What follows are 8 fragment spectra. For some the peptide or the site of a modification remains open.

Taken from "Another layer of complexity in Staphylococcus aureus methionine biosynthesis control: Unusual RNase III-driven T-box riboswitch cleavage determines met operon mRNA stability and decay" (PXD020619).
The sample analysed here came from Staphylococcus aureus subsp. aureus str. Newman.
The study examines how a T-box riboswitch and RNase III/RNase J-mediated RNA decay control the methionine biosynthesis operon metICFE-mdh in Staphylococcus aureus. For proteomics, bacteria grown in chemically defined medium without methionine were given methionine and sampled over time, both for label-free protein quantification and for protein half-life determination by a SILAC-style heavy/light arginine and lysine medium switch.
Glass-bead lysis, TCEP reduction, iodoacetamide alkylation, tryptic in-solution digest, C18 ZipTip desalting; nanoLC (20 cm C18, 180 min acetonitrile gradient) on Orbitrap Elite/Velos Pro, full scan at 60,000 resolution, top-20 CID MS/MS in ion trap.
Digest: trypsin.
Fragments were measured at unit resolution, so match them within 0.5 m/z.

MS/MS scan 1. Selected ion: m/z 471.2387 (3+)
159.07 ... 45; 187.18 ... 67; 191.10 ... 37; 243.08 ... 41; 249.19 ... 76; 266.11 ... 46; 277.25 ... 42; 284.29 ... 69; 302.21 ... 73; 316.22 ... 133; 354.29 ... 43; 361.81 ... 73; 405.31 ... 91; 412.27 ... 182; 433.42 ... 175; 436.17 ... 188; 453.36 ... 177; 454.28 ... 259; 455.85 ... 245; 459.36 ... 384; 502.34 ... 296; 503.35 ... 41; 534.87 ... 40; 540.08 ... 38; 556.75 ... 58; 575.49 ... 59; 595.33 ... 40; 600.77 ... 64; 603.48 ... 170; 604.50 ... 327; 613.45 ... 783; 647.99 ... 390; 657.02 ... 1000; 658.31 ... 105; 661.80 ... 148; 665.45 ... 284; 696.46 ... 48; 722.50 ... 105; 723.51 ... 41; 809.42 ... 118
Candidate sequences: {"VSLK[+8.0142]EDETWMR[+10.0083]": 0.99}
Calculated mass: 1410.6932 Da | Error: +0.7 ppm | Share of listed intensity explained: 57% | Backbone bonds with an ion: 6 of 10 | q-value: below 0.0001 | Organism: Staphylococcus aureus | Residues the ladder does not order: K4-E7, M10-R11
Fragment ions: 187.18: b2+, 302.21: y4++, 316.22: y2+, 405.31: b7++, 455.85: b8++, 502.34: y3+, 503.35: y3+ 13C, 556.75: y8++, 603.48: y4+, 604.50: y9-H2O++, 613.45: y9++, 647.99: y10-H2O++, 657.02: y10++, 809.42: b7+

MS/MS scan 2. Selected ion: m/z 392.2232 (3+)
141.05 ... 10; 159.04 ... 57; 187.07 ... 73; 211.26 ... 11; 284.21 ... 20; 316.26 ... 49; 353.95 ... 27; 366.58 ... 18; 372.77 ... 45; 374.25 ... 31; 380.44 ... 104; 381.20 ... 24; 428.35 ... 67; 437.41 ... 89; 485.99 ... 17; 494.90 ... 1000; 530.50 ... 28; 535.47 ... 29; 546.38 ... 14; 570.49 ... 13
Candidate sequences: {"DADEILHLIK[+8.0142]": 0.99}
Calculated mass: 1173.6485 Da | Error: -0.6 ppm | Share of listed intensity explained: 83% | Backbone bonds with an ion: 5 of 9 | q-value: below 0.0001 | Organism: Staphylococcus aureus | Residues the ladder does not order: L6-K10
Fragment ions: 159.04: a2+, 187.07: b2+, 316.26: y5++, 353.95: y9+++, 372.77: y6++, 428.35: y7-H2O++, 437.41: y7++, 494.90: y8++, 530.50: y9++

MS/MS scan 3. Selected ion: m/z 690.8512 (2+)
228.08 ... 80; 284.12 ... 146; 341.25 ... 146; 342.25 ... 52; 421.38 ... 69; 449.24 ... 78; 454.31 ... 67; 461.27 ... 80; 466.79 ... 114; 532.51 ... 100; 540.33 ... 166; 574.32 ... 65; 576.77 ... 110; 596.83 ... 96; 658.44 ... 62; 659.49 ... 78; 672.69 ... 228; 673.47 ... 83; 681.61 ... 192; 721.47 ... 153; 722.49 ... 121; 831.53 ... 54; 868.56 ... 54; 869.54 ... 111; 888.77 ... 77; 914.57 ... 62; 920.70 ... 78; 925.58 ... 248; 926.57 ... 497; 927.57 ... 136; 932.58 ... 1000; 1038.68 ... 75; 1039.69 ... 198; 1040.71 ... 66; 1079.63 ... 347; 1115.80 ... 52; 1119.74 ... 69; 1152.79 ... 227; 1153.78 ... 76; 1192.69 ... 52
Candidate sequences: {"STIFPNFIGHTF": 0.99}
Calculated mass: 1379.6874 Da | Error: +0.3 ppm | Share of listed intensity explained: 43% | Backbone bonds with an ion: 6 of 11 | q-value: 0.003 | Organism: Staphylococcus aureus | Residues the ladder does not order: S1-T2, P5-N6, G9-F12
Fragment ions: 284.12: b3-H2O+, 421.38: a4+, 449.24: b4+, 461.27: y4+, 466.79: y8++, 540.33: y9++, 574.32: y5+, 596.83: y10++, 721.47: y6+, 914.57: y8-H2O+, 920.70: b8+, 932.58: y8+, 1079.63: y9+, 1192.69: y10+

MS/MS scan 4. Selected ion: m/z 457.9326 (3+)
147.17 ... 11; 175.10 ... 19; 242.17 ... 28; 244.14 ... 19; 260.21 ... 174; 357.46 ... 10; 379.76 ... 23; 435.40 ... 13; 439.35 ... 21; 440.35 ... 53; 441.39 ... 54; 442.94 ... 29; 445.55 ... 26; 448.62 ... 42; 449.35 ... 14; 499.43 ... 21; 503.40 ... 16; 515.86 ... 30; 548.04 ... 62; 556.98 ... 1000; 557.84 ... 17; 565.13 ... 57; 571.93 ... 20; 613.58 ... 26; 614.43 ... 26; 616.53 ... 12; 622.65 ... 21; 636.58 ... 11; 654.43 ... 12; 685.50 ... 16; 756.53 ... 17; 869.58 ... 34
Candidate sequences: {"[+57.0215]-GEKLEAAIKDLK": 0.75}
Fragment ions: 147.17: y1+, 244.14: b2+, 260.21: y2+, 379.76: y7++, 499.43: b9++, 503.40: y4+, 548.04: b10-H2O++, 556.98: b10++, 565.13: y10++, 613.58: b11++, 614.43: b5+, 616.53: y5+, 685.50: b6+, 756.53: b7+, 869.58: b8+

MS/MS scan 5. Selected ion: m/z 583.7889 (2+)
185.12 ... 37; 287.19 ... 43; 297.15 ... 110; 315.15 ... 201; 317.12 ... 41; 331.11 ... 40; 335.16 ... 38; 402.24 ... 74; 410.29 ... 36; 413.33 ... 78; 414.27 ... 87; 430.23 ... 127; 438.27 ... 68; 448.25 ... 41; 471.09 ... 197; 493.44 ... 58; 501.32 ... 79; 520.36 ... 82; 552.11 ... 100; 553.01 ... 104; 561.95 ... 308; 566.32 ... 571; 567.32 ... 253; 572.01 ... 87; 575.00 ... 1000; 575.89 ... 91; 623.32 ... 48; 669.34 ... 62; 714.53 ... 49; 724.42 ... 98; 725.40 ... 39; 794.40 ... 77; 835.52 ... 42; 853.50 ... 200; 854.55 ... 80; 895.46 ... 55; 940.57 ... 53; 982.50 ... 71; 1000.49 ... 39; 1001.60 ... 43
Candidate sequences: {"FR[+10.0083]ETSYTSR[+10.0083]": 0.99}
Calculated mass: 1165.5631 Da | Error: +0.1 ppm | Share of listed intensity explained: 39% | Backbone bonds with an ion: 6 of 8 | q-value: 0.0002 | Organism: Staphylococcus aureus | Residues the ladder does not order: F1-R2, S5-Y6
Fragment ions: 185.12: y1+, 297.15: b2-NH3+, 575.00: precursor-H2O++, 623.32: y5+, 724.42: y6+, 725.40: y6+ 13C, 794.40: b6+, 835.52: y7-H2O+, 853.50: y7+, 854.55: y7+ 13C, 895.46: b7+, 982.50: b8+, 1001.60: y8-H2O+

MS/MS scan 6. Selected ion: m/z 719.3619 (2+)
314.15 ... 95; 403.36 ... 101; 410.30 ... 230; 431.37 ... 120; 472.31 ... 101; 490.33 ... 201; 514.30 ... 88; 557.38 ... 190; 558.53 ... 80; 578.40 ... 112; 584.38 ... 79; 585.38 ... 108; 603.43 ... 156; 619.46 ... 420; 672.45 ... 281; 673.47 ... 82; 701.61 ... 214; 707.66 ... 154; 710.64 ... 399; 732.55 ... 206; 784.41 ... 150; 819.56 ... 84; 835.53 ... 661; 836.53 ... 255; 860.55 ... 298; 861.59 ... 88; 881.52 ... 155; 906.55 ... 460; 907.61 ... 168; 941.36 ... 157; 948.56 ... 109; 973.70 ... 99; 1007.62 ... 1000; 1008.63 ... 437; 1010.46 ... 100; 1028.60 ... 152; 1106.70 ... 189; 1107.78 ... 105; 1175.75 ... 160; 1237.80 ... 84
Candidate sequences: {"ISMVTAYDFPSAK[+8.0142]": 0.99}
Calculated mass: 1436.7101 Da | Error: -0.6 ppm | Share of listed intensity explained: 71% | Backbone bonds with an ion: 8 of 12 | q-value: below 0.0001 | Organism: Staphylococcus aureus | Residues the ladder does not order: I1-S2, P10-K13
Fragment ions: 403.36: a4+, 410.30: y4+, 431.37: b4+, 514.30: b5-H2O+, 557.38: y5+, 558.53: y5+ 13C, 585.38: b6-H2O+, 603.43: b6+, 619.46: y11++, 672.45: y6+, 673.47: y6+ 13C, 710.64: precursor-H2O++, 835.53: y7+, 836.53: y7+ 13C, 881.52: b8+, 906.55: y8+, 907.61: y8+ 13C, 1007.62: y9+, 1008.63: y9+ 13C, 1028.60: b9+, 1106.70: y10+, 1107.78: y10+ 13C, 1237.80: y11+

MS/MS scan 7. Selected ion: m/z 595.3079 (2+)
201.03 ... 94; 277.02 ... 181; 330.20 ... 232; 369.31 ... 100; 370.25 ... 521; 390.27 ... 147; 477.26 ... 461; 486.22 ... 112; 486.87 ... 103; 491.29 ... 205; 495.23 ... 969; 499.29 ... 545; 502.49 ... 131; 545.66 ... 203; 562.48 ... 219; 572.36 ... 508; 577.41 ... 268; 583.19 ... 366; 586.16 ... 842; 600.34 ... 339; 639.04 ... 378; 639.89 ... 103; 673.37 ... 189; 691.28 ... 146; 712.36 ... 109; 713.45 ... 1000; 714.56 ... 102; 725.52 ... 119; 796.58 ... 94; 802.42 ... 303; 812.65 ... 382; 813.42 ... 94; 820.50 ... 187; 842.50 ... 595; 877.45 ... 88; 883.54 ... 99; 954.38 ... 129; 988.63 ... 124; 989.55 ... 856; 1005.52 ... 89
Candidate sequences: {"VTFEITEGQR[+10.0083]": 0.99}
Calculated mass: 1188.6014 Da | Error: -0.1 ppm | Share of listed intensity explained: 69% | Backbone bonds with an ion: 8 of 9 | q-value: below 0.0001 | Organism: Staphylococcus aureus | Residues the ladder does not order: V1-T2
Fragment ions: 201.03: b2+, 330.20: b3-H2O+, 370.25: y3+, 477.26: b4+, 495.23: y8++, 499.29: y4+, 572.36: b5-H2O+, 586.16: precursor-H2O++, 600.34: y5+, 673.37: b6-H2O+, 691.28: b6+, 713.45: y6+, 714.56: y6+ 13C, 802.42: b7-H2O+, 820.50: b7+, 842.50: y7+, 877.45: b8+, 989.55: y8+, 1005.52: b9+

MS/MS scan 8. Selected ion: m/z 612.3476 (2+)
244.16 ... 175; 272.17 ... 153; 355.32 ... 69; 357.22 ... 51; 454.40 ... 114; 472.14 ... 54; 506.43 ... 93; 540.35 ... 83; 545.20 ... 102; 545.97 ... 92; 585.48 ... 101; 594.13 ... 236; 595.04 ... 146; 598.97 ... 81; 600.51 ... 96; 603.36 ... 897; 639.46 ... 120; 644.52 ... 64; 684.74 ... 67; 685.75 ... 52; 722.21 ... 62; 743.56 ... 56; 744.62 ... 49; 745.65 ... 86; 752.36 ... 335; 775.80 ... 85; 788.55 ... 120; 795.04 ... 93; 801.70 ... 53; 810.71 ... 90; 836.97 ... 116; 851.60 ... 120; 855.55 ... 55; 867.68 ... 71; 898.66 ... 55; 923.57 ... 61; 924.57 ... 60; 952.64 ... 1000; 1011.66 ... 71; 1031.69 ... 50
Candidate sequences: {"[+57.0215]-TITVLVETYK": 0.55}
Fragment ions: 244.16: a2+, 272.17: b2+, 355.32: b3-H2O+, 454.40: b4-H2O+, 540.35: y4+, 585.48: b5+, 603.36: precursor-H2O++, 639.46: y5+, 752.36: y6+, 851.60: y7+, 952.64: y8+